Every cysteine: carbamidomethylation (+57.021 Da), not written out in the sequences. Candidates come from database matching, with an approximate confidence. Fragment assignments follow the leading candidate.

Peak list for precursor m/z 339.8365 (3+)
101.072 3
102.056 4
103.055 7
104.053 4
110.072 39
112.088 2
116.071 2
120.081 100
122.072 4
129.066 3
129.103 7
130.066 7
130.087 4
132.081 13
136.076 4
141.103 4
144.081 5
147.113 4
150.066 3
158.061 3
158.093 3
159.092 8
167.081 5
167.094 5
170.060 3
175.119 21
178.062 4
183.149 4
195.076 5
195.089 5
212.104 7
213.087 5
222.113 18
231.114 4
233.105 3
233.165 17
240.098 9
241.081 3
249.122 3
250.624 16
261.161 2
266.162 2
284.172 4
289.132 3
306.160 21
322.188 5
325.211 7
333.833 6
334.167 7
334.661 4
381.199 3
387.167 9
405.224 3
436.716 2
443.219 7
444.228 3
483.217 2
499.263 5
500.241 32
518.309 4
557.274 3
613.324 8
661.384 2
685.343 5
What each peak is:
- y1, 175.119
- y2, 306.160
- y3, 443.219
- y3^2, 222.113
- y4, 500.241
- y4^2, 250.624
- y5, 613.324
- y1-NH3, 158.093
- y2-NH3, 289.132
- y4-NH3, 483.217
- b2-H2O, 240.098
- b2-NH3, 241.081
- b3-H2O, 387.167
- b5-H2O, 557.274
- a1, 101.072
- precursor-H2O^3, 333.833
- internal GH-CO, 167.094
- internal GH, 195.089
- internal FL-CO, 233.165
- internal FL, 261.161
- immonium M, 104.053
- immonium H, 110.072
- immonium R-NH3, 112.088
- immonium F, 120.081
- precursor-H2O^3 iso1, 334.167
First choice: QQ(deam)FLGHMR
ID confidence: 55%
Alternative assignments: Q(deam)QFLGHMR [45%]
Source protein: Aspartyl/asparaginyl beta-hydroxylase (ASPH, Q12797)
Protein positions: 430-437
Neutral mass: 1016.488 Da

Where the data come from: Sample: Homo sapiens. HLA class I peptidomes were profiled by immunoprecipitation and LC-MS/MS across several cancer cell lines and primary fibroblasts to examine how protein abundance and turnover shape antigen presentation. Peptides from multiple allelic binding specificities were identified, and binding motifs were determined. The sample: material: cells; extract: HLA class I bound peptides (immunoprecipitation); fraction: SCX fraction 3. Fragment ions were generated by HCD.